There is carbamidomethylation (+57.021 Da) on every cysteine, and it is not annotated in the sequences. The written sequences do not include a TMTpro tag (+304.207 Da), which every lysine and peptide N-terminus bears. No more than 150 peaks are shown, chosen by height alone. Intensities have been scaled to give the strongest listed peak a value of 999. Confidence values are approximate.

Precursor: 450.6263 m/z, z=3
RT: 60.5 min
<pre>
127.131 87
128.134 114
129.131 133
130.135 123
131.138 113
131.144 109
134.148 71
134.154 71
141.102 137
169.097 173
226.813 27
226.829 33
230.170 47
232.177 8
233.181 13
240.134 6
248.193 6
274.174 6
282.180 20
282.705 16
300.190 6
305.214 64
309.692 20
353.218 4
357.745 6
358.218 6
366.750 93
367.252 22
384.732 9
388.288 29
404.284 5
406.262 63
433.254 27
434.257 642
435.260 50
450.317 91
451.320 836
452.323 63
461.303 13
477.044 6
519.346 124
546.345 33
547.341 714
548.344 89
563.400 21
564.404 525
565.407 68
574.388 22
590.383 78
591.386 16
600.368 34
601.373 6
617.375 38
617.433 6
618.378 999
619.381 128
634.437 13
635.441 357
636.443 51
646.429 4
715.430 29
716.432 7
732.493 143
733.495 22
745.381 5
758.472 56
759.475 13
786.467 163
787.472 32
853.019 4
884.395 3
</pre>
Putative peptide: EIAPALK
Confidence in the match: secure
Modifications: only the fixed ones
Molecular formula: C50[13C]14H110N10[15N]4O16
Precursor error: -0.3 ppm
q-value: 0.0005
Protein match: Large ribosomal subunit protein uL5 (rplE, Q6MJ25)
Residues the ladder does not order: L6-K7
What each peak is: tag reporter at 127.131 | tag reporter at 128.134 | tag reporter at 129.131 | tag reporter at 130.135 | tag reporter at 131.138 | tag reporter at 131.144 | tag reporter at 134.148 | tag reporter at 134.154 | internal-AP-CO at 141.102 | internal-AP at 169.097 | internal-APA at 240.134 | internal-IAP at 282.180 | y2^2 at 282.705 | tag ion at 305.214 | internal-IAPA at 353.218 | y4^2 at 366.750 | y4^2 iso1 at 367.252 | a1 at 406.262 | b1 at 434.257 | b1 iso1 at 435.260 | a2 at 519.346 | b2 at 547.341 | b2 iso1 at 548.344 | y2 at 564.404 | y2 iso1 at 565.407 | a3 at 590.383 | a3 iso1 at 591.386 | b3-H2O at 600.368 | b3-H2O iso1 at 601.373 | y3-H2O at 617.433 | b3 at 618.378 | b3 iso1 at 619.381 | y3 at 635.441 | y3 iso1 at 636.443 | b4 at 715.430 | b4 iso1 at 716.432 | y4 at 732.493 | y4 iso1 at 733.495 | a5 at 758.472 | a5 iso1 at 759.475 | b5 at 786.467 | b5 iso1 at 787.472

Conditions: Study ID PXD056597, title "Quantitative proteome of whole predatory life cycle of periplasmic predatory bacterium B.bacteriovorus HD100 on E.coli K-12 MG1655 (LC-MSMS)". The sample was taken from Bdellovibrio bacteriovorus HD100. The sample: strain: HD100 and K-12 MG1655; material: cell pellet; genotype: wild type; medium: Ca/HEPES buffer. Proteins were subjected to digestion with trypsin. Mass spectrometer: Orbitrap Fusion Lumos.